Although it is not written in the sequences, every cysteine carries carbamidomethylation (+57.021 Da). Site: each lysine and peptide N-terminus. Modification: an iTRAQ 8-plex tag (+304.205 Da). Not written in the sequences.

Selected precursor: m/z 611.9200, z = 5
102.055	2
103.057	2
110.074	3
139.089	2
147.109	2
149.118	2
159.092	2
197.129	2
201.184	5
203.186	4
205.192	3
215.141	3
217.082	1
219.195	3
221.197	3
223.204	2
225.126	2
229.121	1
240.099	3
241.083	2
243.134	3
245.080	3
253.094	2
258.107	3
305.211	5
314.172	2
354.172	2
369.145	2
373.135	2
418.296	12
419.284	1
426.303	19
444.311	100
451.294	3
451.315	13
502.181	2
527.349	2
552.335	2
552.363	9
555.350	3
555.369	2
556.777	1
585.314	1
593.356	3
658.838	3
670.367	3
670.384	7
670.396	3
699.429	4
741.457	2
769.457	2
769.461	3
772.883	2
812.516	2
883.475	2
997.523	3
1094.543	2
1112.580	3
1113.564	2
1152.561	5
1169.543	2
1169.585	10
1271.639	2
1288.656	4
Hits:
1. LHDVNNDGFLDEQELEALFTK - 0.99
Modified residues: only the fixed ones
Monoisotopic mass: 3054.5760 Da
Precursor error: -4.0 ppm
Matched intensity: 31%
Cleavages seen: 13 of 20
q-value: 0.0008
Protein: EF-hand domain-containing protein (NUCB2, A0ABI7XS89)
Position in protein: 252-272
Taxon: Felis catus
Fragment ions:
y(1): 451.315
y(2): 552.363
y(3): 699.429
y(4): 812.516
b(1): 418.296
b(2): 555.350
b(3): 670.384
b(4): 769.457
b(6): 997.523
b(7): 1112.580
b(7)++: 556.777
b(8): 1169.585
b(9)++: 658.838
b(11)++: 772.883
b(7)-H2O: 1094.543
b(8)-NH3: 1152.561
a(4): 741.457
internal LEA: 314.172
internal DEQ: 373.135
imm(E): 102.055
imm(H): 110.074
intact tag: 305.211

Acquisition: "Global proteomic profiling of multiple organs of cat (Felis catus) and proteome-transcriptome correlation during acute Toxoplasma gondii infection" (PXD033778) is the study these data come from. The sample was taken from Felis catus. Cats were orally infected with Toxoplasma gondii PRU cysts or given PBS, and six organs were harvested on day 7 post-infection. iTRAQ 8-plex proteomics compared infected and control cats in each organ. Conditions of this sample: time: 7 days post-infection. The enzyme used for digestion was trypsin. Measurements were performed with TripleTOF 5600 as the instrument.